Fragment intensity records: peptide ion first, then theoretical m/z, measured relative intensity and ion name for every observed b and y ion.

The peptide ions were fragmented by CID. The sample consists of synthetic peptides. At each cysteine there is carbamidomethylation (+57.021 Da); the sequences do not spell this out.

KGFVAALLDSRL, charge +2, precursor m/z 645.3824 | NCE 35
1. 333.192 <20> "b3"
2. 375.235 <869> "y3"
3. 432.261 <110> "b4"
4. 458.269 <10> "b9^2"
5. 490.262 <100> "y4"
6. 503.298 <110> "b5"
7. 574.335 <100> "b6"
8. 579.835 <250> "b11^2"
9. 581.335 <10> "y11^2"
10. 603.346 <160> "y5"
11. 687.419 <140> "b7"
12. 716.430 <200> "y6"
13. 787.467 <300> "y7"
14. 800.503 <100> "b8"
15. 858.504 <380> "y8"
16. 915.530 <999> "b9"
17. 957.573 <120> "y9"
18. 1104.641 <70> "y10"
19. 1161.663 <220> "y11"

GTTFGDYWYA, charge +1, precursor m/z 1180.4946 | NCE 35
1. 439.198 <21> "y3"
2. 579.241 <43> "b6"
3. 602.261 <43> "y4"
4. 717.288 <21> "y5"
5. 742.304 <226> "b7"
6. 774.309 <21> "y6"
7. 921.378 <97> "y7"
8. 928.384 <709> "b8"
9. 1022.425 <107> "y8"
10. 1091.447 <999> "b9"
11. 1123.473 <11> "y9"

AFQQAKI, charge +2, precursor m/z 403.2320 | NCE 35
1. 132.102 <310> "y1"
2. 219.113 <440> "b2"
3. 260.197 <200> "y2"
4. 294.179 <190> "y5^2"
5. 331.234 <120> "y3"
6. 337.685 <849> "b6^2"
7. 347.171 <170> "b3"
8. 367.713 <100> "y6^2"
9. 459.293 <320> "y4"
10. 475.230 <110> "b4"
11. 546.267 <679> "b5"
12. 587.351 <999> "y5"
13. 674.362 <969> "b6"
14. 734.420 <20> "y6"

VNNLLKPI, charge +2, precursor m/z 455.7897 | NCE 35
1. 132.102 <10> "y1"
2. 214.119 <160> "b2"
3. 229.155 <999> "y2"
4. 328.162 <110> "b3"
5. 341.716 <100> "b6^2"
6. 349.234 <20> "y6^2"
7. 357.250 <410> "y3"
8. 390.242 <110> "b7^2"
9. 406.255 <40> "y7^2"
10. 441.246 <360> "b4"
11. 470.334 <410> "y4"
12. 554.330 <639> "b5"
13. 583.418 <130> "y5"
14. 682.425 <500> "b6"
15. 697.461 <300> "y6"
16. 779.477 <50> "b7"
17. 811.504 <40> "y7"

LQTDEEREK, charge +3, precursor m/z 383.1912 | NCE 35
1. 147.113 <20> "y1"
2. 216.632 <30> "y3^2"
3. 242.150 <200> "b2"
4. 281.153 <120> "y4^2"
5. 343.198 <20> "b3"
6. 345.674 <200> "y5^2"
7. 403.188 <60> "y6^2"
8. 432.257 <30> "y3"
9. 453.712 <999> "y7^2"
10. 458.225 <40> "b4"
11. 501.230 <50> "b8^2"
12. 517.741 <330> "y8^2"
13. 587.267 <20> "b5"

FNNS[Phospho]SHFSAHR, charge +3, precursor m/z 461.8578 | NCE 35
1. 156.593 <20> "y2^2"
2. 175.119 <100> "y1"
3. 192.111 <10> "y3^2"
4. 235.627 <50> "y4^2"
5. 262.119 <519> "b2"
6. 309.161 <130> "y5^2"
7. 312.178 <70> "y2"
8. 376.162 <70> "b3"
9. 377.691 <350> "y6^2"
10. 383.215 <260> "y3"
11. 384.129 <110> "b6^2"
12. 421.207 <30> "y7^2"
13. 470.247 <270> "y4"
14. 501.179 <30> "b8^2"
15. 504.706 <180> "y8^2"
16. 536.698 <20> "b9^2"
17. 543.160 <40> "b4"
18. 561.727 <999> "y9^2"
19. 605.227 <80> "b10^2"
20. 617.315 <130> "y5"
21. 618.749 <689> "y10^2"
22. 754.374 <30> "y6"
23. 767.251 <30> "b6"